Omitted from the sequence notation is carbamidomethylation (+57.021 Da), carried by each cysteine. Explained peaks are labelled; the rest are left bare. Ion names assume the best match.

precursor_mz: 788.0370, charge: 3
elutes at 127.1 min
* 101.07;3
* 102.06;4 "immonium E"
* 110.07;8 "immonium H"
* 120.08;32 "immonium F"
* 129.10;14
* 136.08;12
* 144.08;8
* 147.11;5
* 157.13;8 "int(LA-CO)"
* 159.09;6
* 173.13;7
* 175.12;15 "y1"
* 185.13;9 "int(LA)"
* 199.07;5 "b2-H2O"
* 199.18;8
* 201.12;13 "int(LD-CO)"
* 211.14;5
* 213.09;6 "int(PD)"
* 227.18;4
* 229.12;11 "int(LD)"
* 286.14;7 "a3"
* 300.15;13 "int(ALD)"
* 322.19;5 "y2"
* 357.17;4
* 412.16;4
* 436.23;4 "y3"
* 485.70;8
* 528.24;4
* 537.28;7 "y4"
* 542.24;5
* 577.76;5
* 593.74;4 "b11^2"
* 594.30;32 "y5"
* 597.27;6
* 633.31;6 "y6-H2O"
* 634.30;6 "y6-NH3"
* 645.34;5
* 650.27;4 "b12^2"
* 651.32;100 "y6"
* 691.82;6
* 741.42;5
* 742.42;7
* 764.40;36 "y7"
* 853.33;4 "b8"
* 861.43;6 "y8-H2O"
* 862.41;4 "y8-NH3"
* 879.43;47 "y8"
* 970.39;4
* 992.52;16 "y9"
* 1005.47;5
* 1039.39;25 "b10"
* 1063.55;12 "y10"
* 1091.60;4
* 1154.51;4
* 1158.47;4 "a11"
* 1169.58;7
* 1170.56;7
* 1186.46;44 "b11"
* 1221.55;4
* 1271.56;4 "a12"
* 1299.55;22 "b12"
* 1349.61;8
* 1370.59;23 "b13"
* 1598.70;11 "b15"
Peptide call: (+27.99)-STPDGTEHGEFLALDLGGTNFR, very low; S(+27.99)TPDGTEHGEFLALDLGGTNFR, very low; ST(+27.99)PDGTEHGEFLALDLGGTNFR, very low; STPDGT(+27.99)EHGEFLALDLGGTNFR, very low
The site of the modification is ambiguous.
Protein: Hexokinase-2 (Hk2, O08528)
Residues: 70-91
Species: Mus musculus
Observed mass: 2361.089 Da

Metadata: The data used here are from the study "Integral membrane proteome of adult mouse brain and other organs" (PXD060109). The sample is from Mus musculus. Experimental condition: genotype: wild type; material: heart; extract: integral membrane fraction (carbonate-extracted); time: adult. Proteolysis was carried out with trypsin.